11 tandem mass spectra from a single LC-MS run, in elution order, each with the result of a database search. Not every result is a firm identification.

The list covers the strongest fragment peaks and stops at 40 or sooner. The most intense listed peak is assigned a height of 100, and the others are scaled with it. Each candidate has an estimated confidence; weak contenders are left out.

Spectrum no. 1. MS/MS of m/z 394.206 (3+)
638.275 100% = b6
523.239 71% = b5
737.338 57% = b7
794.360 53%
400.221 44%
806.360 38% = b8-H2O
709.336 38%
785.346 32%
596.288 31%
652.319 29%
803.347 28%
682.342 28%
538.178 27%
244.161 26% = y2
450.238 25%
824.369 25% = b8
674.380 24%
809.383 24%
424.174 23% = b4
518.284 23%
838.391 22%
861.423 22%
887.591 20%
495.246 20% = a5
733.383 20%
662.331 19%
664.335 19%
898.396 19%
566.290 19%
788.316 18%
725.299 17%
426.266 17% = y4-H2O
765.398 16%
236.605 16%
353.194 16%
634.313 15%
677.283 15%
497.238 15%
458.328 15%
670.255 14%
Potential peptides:
#1 VKGDVDVSLPK and an aluminium ion in place of three protons (+23.958 Da), position not fixed by the fragments | 0.90

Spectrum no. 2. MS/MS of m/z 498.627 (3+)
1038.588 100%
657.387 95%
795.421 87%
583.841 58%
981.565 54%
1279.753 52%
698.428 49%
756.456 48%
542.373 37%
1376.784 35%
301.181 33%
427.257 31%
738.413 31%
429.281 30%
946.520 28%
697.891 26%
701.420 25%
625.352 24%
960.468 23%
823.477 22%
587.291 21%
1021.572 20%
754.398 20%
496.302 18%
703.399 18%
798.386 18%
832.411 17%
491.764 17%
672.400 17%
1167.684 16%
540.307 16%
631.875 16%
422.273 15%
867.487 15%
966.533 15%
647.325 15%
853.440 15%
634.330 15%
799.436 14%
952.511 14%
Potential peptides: unassigned

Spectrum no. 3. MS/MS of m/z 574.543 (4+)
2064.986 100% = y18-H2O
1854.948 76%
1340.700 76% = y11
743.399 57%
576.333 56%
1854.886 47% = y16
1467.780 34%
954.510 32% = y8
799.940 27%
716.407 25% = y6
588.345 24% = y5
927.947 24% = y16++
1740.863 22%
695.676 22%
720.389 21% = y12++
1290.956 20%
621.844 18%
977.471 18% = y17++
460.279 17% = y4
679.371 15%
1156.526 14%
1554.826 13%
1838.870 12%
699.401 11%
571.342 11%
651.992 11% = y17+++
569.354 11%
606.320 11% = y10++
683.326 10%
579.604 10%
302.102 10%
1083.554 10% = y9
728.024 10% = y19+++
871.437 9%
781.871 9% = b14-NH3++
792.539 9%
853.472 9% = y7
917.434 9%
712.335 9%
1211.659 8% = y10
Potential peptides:
#1 LVEVN[Deamidated]GENVEKETHQQVVSR | 0.85
#2 LVEVNGEN[Deamidated]VEKETHQQVVSR | 0.10
The site of the modification is ambiguous.
Molecular formula: C96H159N29O36
Order taken from the database: V2-E3, N5-N8, V17-R20

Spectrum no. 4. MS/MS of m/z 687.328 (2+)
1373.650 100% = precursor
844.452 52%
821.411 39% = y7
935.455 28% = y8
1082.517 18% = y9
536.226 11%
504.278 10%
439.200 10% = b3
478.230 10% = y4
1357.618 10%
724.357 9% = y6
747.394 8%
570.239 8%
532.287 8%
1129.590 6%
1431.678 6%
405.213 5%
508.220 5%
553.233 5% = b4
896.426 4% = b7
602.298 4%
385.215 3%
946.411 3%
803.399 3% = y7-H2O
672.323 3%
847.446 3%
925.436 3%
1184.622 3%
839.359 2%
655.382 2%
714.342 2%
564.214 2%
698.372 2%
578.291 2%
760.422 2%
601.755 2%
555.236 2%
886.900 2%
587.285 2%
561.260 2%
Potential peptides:
#1 M[Dioxidation]KFNPFVTSDR | 0.90
Molecular formula: C60H92N16O19S
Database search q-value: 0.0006
Order taken from the database: M1-K2, F6-V7, T8-R11

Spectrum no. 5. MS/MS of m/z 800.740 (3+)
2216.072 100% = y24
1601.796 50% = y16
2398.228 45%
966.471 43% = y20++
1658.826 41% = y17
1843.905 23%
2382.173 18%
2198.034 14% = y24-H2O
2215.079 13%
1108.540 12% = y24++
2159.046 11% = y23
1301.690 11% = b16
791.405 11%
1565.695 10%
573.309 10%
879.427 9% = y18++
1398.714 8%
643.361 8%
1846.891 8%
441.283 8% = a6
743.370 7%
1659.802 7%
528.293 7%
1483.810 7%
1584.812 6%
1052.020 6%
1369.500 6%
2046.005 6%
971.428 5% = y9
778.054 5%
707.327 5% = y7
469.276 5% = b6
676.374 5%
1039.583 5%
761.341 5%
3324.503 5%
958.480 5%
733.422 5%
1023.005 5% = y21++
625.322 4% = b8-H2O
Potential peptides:
#1 AIGGGLSSVGGGSSTIKYTTT[Dehydrated]SSSSR | 0.10
#2 AIGGGLSSVGGGSSTIKYTT[Dehydrated]TSSSSR | 0.05
#3 AIGGGLSSVGGGSSTIKYTTTSS[Dehydrated]SSR | 0.05
#4 AIGGGLSSVGGGSSTIKYTTTSSS[Dehydrated]SR | 0.05
The site of the modification is ambiguous.

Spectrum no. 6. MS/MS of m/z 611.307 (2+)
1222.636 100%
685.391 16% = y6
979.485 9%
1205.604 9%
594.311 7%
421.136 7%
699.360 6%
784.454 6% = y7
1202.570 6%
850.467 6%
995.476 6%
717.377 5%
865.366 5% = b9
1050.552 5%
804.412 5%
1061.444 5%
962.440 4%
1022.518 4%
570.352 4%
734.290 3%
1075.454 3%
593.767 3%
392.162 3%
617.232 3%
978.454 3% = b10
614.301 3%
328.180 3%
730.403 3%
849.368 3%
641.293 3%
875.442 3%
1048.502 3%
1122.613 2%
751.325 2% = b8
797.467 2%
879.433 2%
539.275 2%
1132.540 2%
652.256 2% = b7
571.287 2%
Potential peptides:
#1 GEGPD[Dehydrated]VDVNLPK | 0.25
#2 GE[Dehydrated]GPDVDVNLPK | 0.15
The site of the modification is ambiguous.

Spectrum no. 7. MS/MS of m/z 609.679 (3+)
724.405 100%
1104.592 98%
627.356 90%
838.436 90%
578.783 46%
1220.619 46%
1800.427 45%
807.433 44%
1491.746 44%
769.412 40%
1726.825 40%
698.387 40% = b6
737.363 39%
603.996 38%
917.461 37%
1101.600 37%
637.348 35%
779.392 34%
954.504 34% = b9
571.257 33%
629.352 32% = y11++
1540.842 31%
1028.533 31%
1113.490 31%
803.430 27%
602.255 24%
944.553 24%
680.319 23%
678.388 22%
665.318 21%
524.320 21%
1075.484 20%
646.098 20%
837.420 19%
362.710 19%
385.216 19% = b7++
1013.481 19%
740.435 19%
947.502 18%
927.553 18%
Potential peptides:
#1 VRALEEANADLEVKIR selected as M+1 | 0.75

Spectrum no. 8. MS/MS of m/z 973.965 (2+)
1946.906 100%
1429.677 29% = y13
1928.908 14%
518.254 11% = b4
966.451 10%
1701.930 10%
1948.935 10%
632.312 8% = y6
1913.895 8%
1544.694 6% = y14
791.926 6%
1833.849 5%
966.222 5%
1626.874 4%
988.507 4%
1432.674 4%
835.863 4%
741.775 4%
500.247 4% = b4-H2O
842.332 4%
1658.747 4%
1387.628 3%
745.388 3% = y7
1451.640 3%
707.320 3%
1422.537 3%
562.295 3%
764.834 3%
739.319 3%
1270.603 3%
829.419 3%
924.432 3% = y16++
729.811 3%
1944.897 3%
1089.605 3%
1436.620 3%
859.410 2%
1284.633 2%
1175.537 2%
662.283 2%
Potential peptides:
#1 VW[Trp->Kynurenin]LDPNETNEIANANSR | 0.40

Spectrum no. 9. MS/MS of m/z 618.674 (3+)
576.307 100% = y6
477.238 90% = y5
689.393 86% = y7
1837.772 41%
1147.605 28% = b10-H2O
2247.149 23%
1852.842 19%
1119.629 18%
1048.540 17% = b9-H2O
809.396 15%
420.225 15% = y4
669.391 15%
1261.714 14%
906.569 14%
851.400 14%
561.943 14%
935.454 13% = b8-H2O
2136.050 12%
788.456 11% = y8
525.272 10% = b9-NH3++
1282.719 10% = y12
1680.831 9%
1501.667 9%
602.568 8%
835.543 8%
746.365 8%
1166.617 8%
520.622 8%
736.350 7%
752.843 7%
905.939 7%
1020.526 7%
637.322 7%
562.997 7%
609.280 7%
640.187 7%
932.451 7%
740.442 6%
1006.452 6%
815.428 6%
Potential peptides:
#1 LDKSQIH[Oxidation]DIVLVGGSTR | 0.35

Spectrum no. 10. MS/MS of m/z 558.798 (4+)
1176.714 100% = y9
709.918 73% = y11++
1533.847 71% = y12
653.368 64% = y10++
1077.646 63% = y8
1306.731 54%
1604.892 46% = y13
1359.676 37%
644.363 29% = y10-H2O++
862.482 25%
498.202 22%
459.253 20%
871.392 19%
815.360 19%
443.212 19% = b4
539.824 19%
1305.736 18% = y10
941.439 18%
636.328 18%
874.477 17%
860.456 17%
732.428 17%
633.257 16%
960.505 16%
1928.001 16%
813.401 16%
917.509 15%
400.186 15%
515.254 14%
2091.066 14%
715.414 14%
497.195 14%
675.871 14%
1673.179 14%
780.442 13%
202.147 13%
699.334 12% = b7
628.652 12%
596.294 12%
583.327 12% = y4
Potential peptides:
#1 ALEEANADLEVKIRD[Dehydrated]WHLK | 0.30

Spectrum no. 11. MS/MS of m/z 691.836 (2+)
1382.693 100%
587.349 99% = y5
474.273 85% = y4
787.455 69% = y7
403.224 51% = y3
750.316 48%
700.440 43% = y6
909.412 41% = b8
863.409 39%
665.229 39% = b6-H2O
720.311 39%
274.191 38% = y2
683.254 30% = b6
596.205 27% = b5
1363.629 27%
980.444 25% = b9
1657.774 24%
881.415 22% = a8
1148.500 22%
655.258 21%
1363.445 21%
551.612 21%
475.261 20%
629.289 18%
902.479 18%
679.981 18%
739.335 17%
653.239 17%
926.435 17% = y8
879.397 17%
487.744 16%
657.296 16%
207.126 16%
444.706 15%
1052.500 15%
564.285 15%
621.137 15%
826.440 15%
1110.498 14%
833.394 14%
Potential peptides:
#1 DLDLDSIIAEVR with an aluminium ion in place of three protons (+23.958 Da); the site is not settled | 0.90

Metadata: The sample under study is from Homo sapiens. Biopsies lysed in HEN buffer with NBF-Cl; persulfidated proteins enriched (dimedone-based switch) or total proteome after methanol/chloroform precipitation; trypsin digestion, HLB desalting; nanoLC C18 gradient, timsTOF Pro 2 PASEF DDA; PEAKS Online. Experimental condition: material: esophageal biopsy. The proteins had been digested by trypsin. Acquisition was done on timsTOF Pro 2.